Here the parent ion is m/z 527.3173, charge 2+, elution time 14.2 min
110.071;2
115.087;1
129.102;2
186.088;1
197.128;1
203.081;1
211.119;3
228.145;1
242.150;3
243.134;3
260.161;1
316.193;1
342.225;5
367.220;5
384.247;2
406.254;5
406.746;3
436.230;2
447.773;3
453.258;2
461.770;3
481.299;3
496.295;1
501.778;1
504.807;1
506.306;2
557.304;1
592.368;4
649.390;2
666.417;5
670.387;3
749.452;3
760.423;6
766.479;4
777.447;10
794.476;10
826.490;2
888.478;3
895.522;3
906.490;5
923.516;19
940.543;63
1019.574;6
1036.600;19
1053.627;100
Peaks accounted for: 260.161 (y2), 670.387 (y6), 826.490 (y7), 228.145 (b2), 384.247 (b3), 481.299 (b4), 666.417 (b6), 794.476 (b7), 461.770 (b8++), 242.150 (y2-H2O), 243.134 (y2-NH3), 211.119 (b2-NH3), 367.220 (b3-NH3), 592.368 (b5-NH3), 649.390 (b6-NH3), 777.447 (b7-NH3), 453.258 (b8-NH3++), 766.479 (a7), 1053.627 (parent)
Leading candidate: ARRPKGQQL
Chance of being right: 99%
Mods: none | Elemental formula: C44H80N18O12 | Theoretical neutral mass: 1052.6203 Da | Precursor mass error: -0.2 ppm | Matched intensity: 51% | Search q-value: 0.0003 | Organism: Homo sapiens | Observed mass: 1052.620 Da | Order not shown by the fragments: A1-R2, K5-G6

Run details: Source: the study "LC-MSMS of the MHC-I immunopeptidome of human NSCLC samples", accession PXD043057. Origin (species): Homo sapiens. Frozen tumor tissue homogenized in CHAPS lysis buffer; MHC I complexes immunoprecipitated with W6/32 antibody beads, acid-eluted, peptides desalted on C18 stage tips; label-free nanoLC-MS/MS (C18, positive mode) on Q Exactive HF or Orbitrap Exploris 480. The experiment did not involve protease digestion of the sample.